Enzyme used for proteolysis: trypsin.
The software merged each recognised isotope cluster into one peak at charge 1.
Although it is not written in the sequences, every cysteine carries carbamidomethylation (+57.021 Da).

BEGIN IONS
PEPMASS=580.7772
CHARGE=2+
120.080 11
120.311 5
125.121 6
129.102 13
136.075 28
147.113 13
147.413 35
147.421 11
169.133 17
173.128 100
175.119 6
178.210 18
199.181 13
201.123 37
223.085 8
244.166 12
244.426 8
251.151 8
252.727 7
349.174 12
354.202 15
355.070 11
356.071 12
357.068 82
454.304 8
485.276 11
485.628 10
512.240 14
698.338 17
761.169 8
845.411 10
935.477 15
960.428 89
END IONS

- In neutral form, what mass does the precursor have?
  1159.540 Da [(m/z − 1.00728) × 2].

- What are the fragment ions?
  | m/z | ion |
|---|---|
| 147.113 | y1 +K |
| 349.174 | y3 +SD |
| 512.240 | y4 +Y |
| 698.338 | y6 +SV |
| 845.411 | y7 +F |
| 960.428 | y8 +D |
| 201.123 | b2 +SL |
| 129.102 | y1-18 |
| 173.128 | a2 |
| 120.080 | Imm-F |
| 136.075 | Imm-Y |

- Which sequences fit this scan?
  1) SLDFSVYSDK, probability 0.99

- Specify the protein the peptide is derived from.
  Unconventional prefoldin RPB5 interactor 1 (LOC113496664, A0A7E5VTT4, Trichoplusia ni), residues 31 to 40.